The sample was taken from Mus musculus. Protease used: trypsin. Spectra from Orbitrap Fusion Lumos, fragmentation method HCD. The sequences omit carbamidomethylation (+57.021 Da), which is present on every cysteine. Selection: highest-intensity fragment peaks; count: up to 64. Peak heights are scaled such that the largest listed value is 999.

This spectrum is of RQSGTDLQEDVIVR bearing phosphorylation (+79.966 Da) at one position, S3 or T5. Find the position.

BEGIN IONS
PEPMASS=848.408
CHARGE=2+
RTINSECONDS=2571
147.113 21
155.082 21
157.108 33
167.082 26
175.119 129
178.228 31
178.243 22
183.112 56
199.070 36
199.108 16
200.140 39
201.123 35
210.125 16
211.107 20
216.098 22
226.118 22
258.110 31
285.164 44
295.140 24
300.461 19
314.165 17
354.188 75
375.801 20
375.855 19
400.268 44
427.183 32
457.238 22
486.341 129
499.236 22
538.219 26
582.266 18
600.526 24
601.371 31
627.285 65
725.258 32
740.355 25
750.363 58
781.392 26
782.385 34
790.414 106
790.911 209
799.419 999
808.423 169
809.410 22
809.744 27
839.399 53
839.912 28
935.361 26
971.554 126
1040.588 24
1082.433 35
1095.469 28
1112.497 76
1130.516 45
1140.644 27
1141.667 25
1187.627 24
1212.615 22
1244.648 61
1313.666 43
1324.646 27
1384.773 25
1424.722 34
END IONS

y10+ at 1187.627 and y11+ at 1244.648: consistent with S3, not with T5. RQS[Phospho]GTDLQEDVIVR, with S3 as the site.

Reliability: 99%
Labelled peaks:
175.119 y1+
486.341 y4+
601.371 y5+
971.554 y8+
1187.627 y10+
1244.648 y11+
285.164 b2+
725.258 b6+
157.108 y1-H2O+
1313.666 y12-H3PO4+
354.188 b3-H3PO4+
627.285 b6-H3PO4+
499.236 b9-H3PO4++
1112.497 b10-H3PO4+
1324.646 b12-H3PO4+
799.419 p-H3PO4++
839.399 p-H2O++
258.110 internal QE